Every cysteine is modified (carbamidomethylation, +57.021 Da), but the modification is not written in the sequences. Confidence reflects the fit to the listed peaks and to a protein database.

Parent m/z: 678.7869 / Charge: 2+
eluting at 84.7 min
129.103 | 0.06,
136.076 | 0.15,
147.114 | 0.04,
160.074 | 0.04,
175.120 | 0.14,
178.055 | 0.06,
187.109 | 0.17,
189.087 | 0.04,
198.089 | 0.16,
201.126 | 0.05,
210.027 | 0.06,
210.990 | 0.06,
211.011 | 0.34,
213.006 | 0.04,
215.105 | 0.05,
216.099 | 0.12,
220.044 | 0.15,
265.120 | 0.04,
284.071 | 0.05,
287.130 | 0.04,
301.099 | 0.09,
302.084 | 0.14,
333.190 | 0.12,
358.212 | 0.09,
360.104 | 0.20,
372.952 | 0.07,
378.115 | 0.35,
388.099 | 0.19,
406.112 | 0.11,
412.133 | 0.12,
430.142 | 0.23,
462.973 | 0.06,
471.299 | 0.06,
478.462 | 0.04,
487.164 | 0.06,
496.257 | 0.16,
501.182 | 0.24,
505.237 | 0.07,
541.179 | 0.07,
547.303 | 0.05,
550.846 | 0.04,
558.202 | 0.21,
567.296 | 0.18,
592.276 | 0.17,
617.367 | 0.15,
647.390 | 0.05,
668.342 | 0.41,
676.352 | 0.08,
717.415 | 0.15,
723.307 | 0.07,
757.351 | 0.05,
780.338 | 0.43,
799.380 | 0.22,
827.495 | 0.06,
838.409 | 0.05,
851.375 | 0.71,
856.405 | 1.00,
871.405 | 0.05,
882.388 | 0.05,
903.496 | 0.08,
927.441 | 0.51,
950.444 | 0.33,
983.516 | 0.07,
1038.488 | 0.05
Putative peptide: CASQ[Ammonia-loss]AGMTAYGTR (confidence 60%); or anything else (confidence 40%)
Explained peaks:
129.103 | 0.06 none,
136.076 | 0.15 immonium Y,
147.114 | 0.04 none,
160.074 | 0.04 none,
175.120 | 0.14 y(1),
178.055 | 0.06 none,
187.109 | 0.17 none,
189.087 | 0.04 none,
198.089 | 0.16 none,
201.126 | 0.05 none,
210.027 | 0.06 none,
210.990 | 0.06 none,
211.011 | 0.34 none,
213.006 | 0.04 none,
215.105 | 0.05 none,
216.099 | 0.12 none,
220.044 | 0.15 none,
265.120 | 0.04 none,
284.071 | 0.05 none,
287.130 | 0.04 none,
301.099 | 0.09 b(3)-H2O,
302.084 | 0.14 none,
333.190 | 0.12 y(3),
358.212 | 0.09 none,
360.104 | 0.20 none,
372.952 | 0.07 none,
378.115 | 0.35 none,
388.099 | 0.19 none,
406.112 | 0.11 none,
412.133 | 0.12 b(4)-H2O,
430.142 | 0.23 b(4),
462.973 | 0.06 none,
471.299 | 0.06 none,
478.462 | 0.04 none,
487.164 | 0.06 none,
496.257 | 0.16 y(4),
501.182 | 0.24 b(5),
505.237 | 0.07 none,
541.179 | 0.07 b(6)-NH3,
547.303 | 0.05 none,
550.846 | 0.04 none,
558.202 | 0.21 b(6),
567.296 | 0.18 y(5),
592.276 | 0.17 none,
617.367 | 0.15 none,
647.390 | 0.05 none,
668.342 | 0.41 y(6),
676.352 | 0.08 none,
717.415 | 0.15 none,
723.307 | 0.07 none,
757.351 | 0.05 none,
780.338 | 0.43 none,
799.380 | 0.22 y(7),
827.495 | 0.06 none,
838.409 | 0.05 none,
851.375 | 0.71 none,
856.405 | 1.00 y(8),
871.405 | 0.05 none,
882.388 | 0.05 none,
903.496 | 0.08 none,
927.441 | 0.51 y(9),
950.444 | 0.33 none,
983.516 | 0.07 none,
1038.488 | 0.05 none

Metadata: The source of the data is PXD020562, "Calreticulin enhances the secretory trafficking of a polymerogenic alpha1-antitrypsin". The sample was prepared from Homo sapiens. Experimental condition: strain: Huh7.5; material: hepatoma cells; treatment: transfected with eYFP-ATZ; extract: GFP-Trap pull-down of eYFP-ATZ. Enzyme: trypsin. Fragmentation technique: HCD.